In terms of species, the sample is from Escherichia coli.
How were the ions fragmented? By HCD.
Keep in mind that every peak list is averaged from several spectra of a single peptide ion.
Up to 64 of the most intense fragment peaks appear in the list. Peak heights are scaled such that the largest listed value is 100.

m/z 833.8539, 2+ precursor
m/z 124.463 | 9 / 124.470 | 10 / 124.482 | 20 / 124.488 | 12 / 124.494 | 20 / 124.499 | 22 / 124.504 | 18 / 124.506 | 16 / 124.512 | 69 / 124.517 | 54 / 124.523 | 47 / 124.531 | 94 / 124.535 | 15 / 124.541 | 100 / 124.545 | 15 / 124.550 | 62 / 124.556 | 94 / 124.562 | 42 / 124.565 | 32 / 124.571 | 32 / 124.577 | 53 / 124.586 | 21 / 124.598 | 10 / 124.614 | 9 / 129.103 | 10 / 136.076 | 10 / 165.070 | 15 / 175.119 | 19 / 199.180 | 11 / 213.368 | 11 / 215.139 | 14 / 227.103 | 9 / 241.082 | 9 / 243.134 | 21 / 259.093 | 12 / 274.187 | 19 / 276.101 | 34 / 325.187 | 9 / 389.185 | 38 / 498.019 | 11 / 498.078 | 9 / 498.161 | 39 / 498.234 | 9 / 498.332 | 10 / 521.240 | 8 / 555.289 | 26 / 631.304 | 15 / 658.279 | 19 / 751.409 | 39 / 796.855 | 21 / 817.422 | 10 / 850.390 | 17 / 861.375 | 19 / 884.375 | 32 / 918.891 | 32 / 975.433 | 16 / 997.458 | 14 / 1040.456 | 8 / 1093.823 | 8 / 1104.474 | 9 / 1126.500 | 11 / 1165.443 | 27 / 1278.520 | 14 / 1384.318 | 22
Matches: {"M(ox)QLIGGTWY(ph)GGEMK": "90%"}
Molecular formula: C70H108N17O24PS2; Explained intensity: 10%; Order taken from the database: M1-Q2, G5-Y9, G10-K14
Annotation: y1-H2O = 129.10 | Y immonium = 136.08 | b2 = 276.10 | b3-CH4SO = 325.19 | b3 = 389.19 | y5 = 521.24 | y10 = 1165.44 | y11 = 1278.52